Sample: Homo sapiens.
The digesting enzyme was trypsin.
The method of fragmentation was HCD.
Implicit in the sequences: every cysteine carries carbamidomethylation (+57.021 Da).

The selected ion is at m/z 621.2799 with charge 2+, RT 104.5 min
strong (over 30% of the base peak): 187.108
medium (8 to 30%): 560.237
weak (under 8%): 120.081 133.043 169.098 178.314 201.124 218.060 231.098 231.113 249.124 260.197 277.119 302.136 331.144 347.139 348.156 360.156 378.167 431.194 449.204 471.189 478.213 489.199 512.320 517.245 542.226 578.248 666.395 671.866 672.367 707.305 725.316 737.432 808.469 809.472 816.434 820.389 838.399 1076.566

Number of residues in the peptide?
Length: 11 residues.

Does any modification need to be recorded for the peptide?
No.

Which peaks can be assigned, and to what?
y2 (187.108), b5-H2O (560.237), b6-H2O (707.305), LGC internal (331.144), Imm-C(cam) (133.043), y3 (347.139), b6 (725.316), Imm-F (120.081), a2 (249.124), b3-H2O (360.156), TEA internal (302.136), b5 (578.248), b4-H2O (489.199), FTEA internal (449.204), b2 (277.119), FLGC internal (478.213), b7-H2O (820.389), b7 (838.399), y2-H2O (169.098), y5 (517.245), EAF internal (348.156), TE internal (231.098), b3 (378.167), GC internal (218.060)

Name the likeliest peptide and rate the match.
EFTEAFLGCPA
Match confidence: high, 99%

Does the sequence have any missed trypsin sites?
None.

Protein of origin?
N-acetylmuramoyl-L-alanine amidase (PGLYRP2, Q96PD5), residues 371 to 381.

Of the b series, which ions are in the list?
b2, b3, b5, b6 and b7.